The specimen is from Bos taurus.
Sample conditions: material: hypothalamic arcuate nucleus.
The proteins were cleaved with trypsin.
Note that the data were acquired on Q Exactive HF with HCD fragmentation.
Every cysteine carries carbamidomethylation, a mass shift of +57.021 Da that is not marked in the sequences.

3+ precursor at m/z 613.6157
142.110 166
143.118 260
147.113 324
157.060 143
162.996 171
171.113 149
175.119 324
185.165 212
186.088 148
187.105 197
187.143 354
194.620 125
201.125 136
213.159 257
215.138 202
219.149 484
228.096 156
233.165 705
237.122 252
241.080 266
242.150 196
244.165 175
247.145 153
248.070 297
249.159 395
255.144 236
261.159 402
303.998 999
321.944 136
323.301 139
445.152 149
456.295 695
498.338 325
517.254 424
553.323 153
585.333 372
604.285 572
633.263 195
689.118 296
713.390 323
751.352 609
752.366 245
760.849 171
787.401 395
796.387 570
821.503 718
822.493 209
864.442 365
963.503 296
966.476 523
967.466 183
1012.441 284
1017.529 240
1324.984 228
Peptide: SCASGEHFVIFSGGMPR
Confidence: 0.90
Mods: only the fixed ones
Formula: C79H119N23O24S2
Calculated mass: 1837.8240 Da
Precursor error: +0.7 ppm
Explained intensity: 23%
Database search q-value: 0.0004
Source protein: Lethal giant larvae homolog 1 (Drosophila) (LLGL1, A1A4K4)
Taxon: Bos taurus
Peak identities:
175.119 y(1)+ +R
517.254 y(5)+
604.285 y(6)+ +S
751.352 y(7)+ +F
864.442 y(8)+ +I
963.503 y(9)+ +V
796.387 y(15)++
248.070 b(2)+ +SC
255.144 y(2)-NH3+
445.152 b(5)-H2O+